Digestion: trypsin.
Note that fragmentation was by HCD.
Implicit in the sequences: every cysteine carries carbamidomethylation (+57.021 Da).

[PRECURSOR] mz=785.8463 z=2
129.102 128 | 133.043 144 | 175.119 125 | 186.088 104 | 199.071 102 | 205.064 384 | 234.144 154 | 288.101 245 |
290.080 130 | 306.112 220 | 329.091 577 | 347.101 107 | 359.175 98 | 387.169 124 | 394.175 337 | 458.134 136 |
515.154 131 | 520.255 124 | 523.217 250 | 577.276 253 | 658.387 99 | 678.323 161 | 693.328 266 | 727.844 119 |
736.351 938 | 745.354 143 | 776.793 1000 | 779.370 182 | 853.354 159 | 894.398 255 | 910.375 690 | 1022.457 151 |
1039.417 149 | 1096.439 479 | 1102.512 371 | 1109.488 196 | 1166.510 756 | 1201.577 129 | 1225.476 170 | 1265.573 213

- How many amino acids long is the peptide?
  A total of 15 residues.

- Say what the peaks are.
  175.119: y1, 520.255: y4, 577.276: y5, 678.323: y6, 779.370: y7, 894.398: y8, 1022.457: y9, 1109.488: y10, 1166.510: y11, 1265.573: y12, 205.064: b2, 306.112: b3, 1102.512: y11-64, 1201.577: y12-64, 288.101: b3-18, 387.169: b4-18

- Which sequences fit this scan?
  M(+15.99)GTVGSQDTTGPM(+15.99)TR
Confidence: high, 99%
Competing matches: nothing close